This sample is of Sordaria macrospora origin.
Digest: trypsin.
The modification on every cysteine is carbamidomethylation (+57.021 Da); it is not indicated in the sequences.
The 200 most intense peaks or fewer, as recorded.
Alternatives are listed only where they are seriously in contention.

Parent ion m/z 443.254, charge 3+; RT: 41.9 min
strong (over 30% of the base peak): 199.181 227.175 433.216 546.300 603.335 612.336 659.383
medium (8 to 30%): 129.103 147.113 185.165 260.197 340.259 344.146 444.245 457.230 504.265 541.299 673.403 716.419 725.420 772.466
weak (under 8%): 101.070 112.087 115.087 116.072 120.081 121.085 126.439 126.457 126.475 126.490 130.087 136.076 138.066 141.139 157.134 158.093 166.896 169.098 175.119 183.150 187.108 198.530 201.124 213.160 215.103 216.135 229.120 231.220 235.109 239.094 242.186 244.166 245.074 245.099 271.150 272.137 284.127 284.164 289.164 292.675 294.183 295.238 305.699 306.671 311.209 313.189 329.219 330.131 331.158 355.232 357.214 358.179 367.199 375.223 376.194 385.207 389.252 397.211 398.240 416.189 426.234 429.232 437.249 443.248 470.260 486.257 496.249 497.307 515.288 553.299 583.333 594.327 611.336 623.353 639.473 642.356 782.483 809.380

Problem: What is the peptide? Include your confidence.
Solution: SKIDPALVEDIK
Conf.: 99%

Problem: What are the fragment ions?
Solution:
ion	m/z
b(6)	612.336
y(5)	603.335
y(6)	716.419
y(2)	260.197
y(4)	504.265
b(5)	541.299
VED internal	344.146
y(1)	147.113
y(1)-H2O	129.103
b(7)	725.420
LVED internal	457.230
y(3)	375.223
y(4)-H2O	486.257
b(4)-H2O	426.234
b(2)	216.135
y(1)-NH3	130.087
b(6)-H2O	594.327
b(3)-H2O	311.209
b(3)	329.219
precursor-H2O+++	437.249
IDPA internal	397.211
y(2)-H2O	242.186
b(5)++	271.150
b(6)++	306.671
y(3)-H2O	357.214

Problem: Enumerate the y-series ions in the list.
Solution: y1, y2, y3, y4, y5 and y6.

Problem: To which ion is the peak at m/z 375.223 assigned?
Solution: m/z 375.223 is labelled y(3), which refers to the last 3 residues (DIK), charge 1+.

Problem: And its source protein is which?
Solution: acetyl-CoA C-acyltransferase (SMACR_03432, A0A8S8ZM99), residues 72 to 83.

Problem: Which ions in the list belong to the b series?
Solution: b2, b3, b5, b6 and b7.